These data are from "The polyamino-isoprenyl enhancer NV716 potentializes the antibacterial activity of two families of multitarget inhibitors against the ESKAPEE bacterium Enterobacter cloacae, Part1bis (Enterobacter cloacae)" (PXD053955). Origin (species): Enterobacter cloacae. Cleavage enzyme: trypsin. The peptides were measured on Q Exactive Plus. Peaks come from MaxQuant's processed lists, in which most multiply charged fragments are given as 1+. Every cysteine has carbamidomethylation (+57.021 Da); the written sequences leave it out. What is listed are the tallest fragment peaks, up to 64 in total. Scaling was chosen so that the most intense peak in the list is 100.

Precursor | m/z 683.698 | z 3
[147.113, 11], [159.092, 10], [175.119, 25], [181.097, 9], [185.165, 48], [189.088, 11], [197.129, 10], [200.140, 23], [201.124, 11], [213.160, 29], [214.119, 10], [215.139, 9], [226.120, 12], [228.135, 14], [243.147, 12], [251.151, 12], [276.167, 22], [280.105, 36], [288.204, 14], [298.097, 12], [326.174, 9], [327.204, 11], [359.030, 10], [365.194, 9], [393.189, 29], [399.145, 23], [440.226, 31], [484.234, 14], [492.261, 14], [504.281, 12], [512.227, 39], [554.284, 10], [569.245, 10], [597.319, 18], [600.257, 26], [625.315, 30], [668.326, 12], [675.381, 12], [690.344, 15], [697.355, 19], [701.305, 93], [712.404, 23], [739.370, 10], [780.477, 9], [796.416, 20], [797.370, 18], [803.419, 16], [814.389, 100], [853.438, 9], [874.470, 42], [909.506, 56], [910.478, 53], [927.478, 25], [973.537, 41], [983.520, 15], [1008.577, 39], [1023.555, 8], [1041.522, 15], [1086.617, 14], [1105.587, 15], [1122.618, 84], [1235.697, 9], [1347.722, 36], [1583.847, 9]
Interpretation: VLNKPVEEVNIITCHLGN
Match probability: 99%
Mods: only the fixed ones | Molecular formula: C89H149N25O28S | Intensity explained: 55% | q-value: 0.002 | Taxon: Enterobacter cloacae | Measured neutral mass: 2048.072 Da
Marked peaks:
814.389: y7
701.305: y6
1122.618: b10
909.506: b8
185.165: a2
512.227: internal ITCH
1008.577: b9
440.226: y4
213.160: b2
600.257: y5
927.478: y8
200.140: internal LN-28
399.145: internal TCH
797.370: y7-17
1105.587: b10-17
1041.522: y9
228.135: internal LN
243.147: internal NK
668.326: internal PVEEVN
298.097: internal CH
251.151: internal HL
327.204: b3
197.129: internal PV
554.284: internal PVEEV
214.119: internal VN
853.438: y15-17(2+)
215.139: internal IT
1235.697: b11
326.174: internal PVE